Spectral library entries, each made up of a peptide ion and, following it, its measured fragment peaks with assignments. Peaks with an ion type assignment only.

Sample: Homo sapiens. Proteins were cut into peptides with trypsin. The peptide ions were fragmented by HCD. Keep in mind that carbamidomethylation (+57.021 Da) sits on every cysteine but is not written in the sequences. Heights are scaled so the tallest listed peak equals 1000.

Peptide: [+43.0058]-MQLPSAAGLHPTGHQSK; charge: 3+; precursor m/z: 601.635
129.102   419 y1-H2O
130.086   268 y1-NH3
147.058   185 a1
147.112   469 y1
175.053   417 b1
234.145   119 y2
238.117   127 internal-PSA-H2O
242.149   94 internal-AGL
256.128   167 internal-PSA
275.117   81 a2
286.085   103 b2-NH3
303.111   872 b2
327.166   93 internal-PSAA
384.186   82 internal-PSAAG
463.238   94 y14^3
497.270   120 internal-PSAAGL
521.245   122 internal-PTGHQ
522.269   95 y10-H2O^2
556.280   104 y5
645.828   187 y13^2
657.332   74 y6
685.844   141 y14-NH3^2
694.355   1000 y14^2
736.373   114 y7-H2O
750.898   213 y15^2
754.380   824 y7
891.441   236 y8
1061.544   161 y10
1132.581   90 y11
Conf.: 0.99

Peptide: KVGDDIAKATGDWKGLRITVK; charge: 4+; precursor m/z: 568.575
101.108   20 a1
129.102   1000 y1-H2O
130.086   122 y1-NH3
147.112   118 y1
159.091   214 Imm-W
288.082   20 internal-GDD
314.207   60 internal-ITV
383.191   19 b4-NH3
387.151   20 internal-VGDD
498.222   23 b5-NH3
515.245   53 b5
550.850   201 y9^2
564.318   70 parent-NH3^4
564.568   72 parent-NH3^4 13C
564.822   114 parent-NH3^4 13C2
624.688   20 y17^3
628.330   61 b6
676.041   44 b19^3
678.394   24 y12-H2O^2
682.052   120 y19^3
687.401   89 y12^2
699.368   47 b7
713.905   46 y13-H2O^2
714.411   48 y13-NH3^2
715.059   66 y20^3
722.917   183 y13^2
769.500   19 y7-NH3
786.518   125 y7
786.966   105 y14^2
813.474   19 y15-H2O^2
822.487   91 y15^2
Conf.: 0.99

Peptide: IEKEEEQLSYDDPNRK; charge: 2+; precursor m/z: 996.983
129.102   91 y1-H2O
243.134   35 b2
500.274   56 b4
514.311   1000 y4
629.339   273 y5
744.364   50 y6
758.364   97 b6
875.927   209 y14^2
907.430   85 y7
923.924   79 b15^2
987.977   146 parent-H2O^2
988.480   213 parent-NH3^2
994.463   302 y8
999.506   106 b8
1107.536   127 y9
1235.601   54 y10
1364.650   197 y11
1479.641   283 b12
1493.691   52 y12
Conf.: 0.99

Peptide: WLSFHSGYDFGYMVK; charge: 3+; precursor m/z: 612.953
110.072   264 Imm-H
120.081   368 Imm-F
129.102   116 y1-H2O
130.087   61 y1-NH3
136.076   298 Imm-Y
147.113   214 y1
159.092   673 Imm-W
201.122   56 internal-LS
246.181   129 y2
272.176   1000 a2
300.170   126 b2
372.170   76 internal-SFH
377.221   101 y3
597.313   397 y5
652.294   128 y11^2
744.377   310 y6
769.345   101 y13^2
859.402   221 y7
1079.496   82 y9
1166.521   222 y10
Conf.: 0.99

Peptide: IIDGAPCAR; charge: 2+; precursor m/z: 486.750
173.056   13 internal-DG
175.119   54 y1
199.180   846 a2
201.123   14 internal-ID-CO
227.175   154 b2
229.117   22 internal-ID
244.092   58 internal-DGA
246.156   16 y2
252.123   24 y4^2
258.091   29 internal-PC
286.139   35 internal-IDG
329.127   14 internal-APC
342.201   23 b3
357.176   49 internal-IDGA
503.239   321 y4
574.277   35 y5
631.297   482 y6
728.314   25 y7-H2O
729.298   33 y7-NH3
746.324   1000 y7
859.408   124 y8
Conf.: 0.99